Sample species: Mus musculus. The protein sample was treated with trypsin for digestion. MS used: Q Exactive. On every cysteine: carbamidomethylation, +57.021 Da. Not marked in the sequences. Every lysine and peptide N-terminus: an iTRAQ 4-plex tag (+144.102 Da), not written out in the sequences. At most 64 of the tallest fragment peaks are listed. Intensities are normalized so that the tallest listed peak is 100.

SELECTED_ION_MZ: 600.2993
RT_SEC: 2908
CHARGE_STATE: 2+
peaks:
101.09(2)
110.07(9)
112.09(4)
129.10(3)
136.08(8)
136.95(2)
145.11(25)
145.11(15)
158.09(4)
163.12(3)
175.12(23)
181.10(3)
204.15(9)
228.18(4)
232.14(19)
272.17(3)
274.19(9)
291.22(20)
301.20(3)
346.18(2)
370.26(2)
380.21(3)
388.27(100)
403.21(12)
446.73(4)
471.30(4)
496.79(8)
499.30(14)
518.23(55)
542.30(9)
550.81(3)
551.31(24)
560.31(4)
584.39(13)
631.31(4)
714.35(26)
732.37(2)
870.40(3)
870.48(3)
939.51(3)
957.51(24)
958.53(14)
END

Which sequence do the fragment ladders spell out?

Precursor m/z 600.2993 at 2+ works out to 1198.584 Da neutral mass.

b series, read from the N-terminus, starting from a proton (1.007):
b1 232.14: +231.13 = S with the terminal +144.10
b2 346.18: +114.04 = N
b3 403.21: +57.03 = G
b4 518.23: +115.02 = D
b5 631.31: +113.08 = L/I
The gap from the last b ion to the whole peptide (MH+, less water) is 550.27, which corresponds to a gap, not read here

Combined: SNGDL[550.27 Da]. These steps give only the mass of each gap. L = Leu or Ile.

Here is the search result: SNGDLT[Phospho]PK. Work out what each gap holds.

550.27 = T[Phospho]PK[iTRAQ4plex] (calculated 550.264)
Calculated mass 1198.584 Da; observed 1198.584 Da.

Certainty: 99%
Explained peaks:
291.22: y1
388.27: y2
232.14: b1
346.18: b2
403.21: b3
518.23: b4
631.31: b5
274.19: y1-17
370.26: y2-18
471.30: y3-98
584.39: y4-98
870.48: y7-98
714.35: b6-98
204.15: a1
551.31: precursor-98^2
145.11: whole tag